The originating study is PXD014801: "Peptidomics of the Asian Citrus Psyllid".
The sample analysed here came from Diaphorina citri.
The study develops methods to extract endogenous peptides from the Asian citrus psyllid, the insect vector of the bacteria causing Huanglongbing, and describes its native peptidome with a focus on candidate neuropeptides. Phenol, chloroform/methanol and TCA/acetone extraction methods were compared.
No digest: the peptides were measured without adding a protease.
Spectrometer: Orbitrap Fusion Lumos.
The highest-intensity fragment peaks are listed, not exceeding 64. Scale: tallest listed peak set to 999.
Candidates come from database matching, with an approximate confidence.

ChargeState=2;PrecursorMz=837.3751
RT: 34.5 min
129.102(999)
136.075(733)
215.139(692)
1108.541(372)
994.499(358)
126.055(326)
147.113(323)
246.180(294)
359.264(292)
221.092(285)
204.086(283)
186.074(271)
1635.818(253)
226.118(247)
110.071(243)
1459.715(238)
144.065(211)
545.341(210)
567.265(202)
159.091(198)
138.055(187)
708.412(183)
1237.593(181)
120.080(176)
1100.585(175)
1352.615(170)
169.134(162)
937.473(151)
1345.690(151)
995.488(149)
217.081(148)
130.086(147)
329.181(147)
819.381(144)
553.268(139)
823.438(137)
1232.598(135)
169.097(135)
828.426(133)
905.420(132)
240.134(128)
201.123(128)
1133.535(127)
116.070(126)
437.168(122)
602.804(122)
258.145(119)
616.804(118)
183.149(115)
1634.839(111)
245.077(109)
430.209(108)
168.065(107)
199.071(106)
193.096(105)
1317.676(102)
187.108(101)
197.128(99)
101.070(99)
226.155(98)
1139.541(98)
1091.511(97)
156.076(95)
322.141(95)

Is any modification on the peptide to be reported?
No modifications to list.

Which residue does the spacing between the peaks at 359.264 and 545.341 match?
The gap comes to 186.077. The residue that fits is tryptophan (W), residue mass 186.079.

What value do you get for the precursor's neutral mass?
The m/z less the proton mass (1.00728), all multiplied by 2, is 1672.736 Da.

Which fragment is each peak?
y1-H2O at 129.102, y1-NH3 at 130.086, imm. Y at 136.075, y1 at 147.113, imm. W at 159.091, a2 at 193.096, b2 at 221.092, y2 at 246.180, b3 at 322.141, y3 at 359.264, b4 at 437.168, y4 at 545.341, y5 at 708.412, y6 at 823.438, y7 at 937.473, y8 at 994.499, y9-NH3 at 1091.511, y9 at 1108.541, y10 at 1237.593, y11 at 1352.615

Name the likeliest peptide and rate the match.
YGTDENGNDYWLVK
Assignment confidence: 99%

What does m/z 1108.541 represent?
m/z 1108.541 is y9: the last 9 residues (NGNDYWLVK), charge 1+.

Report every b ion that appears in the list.
b2, b3 and b4.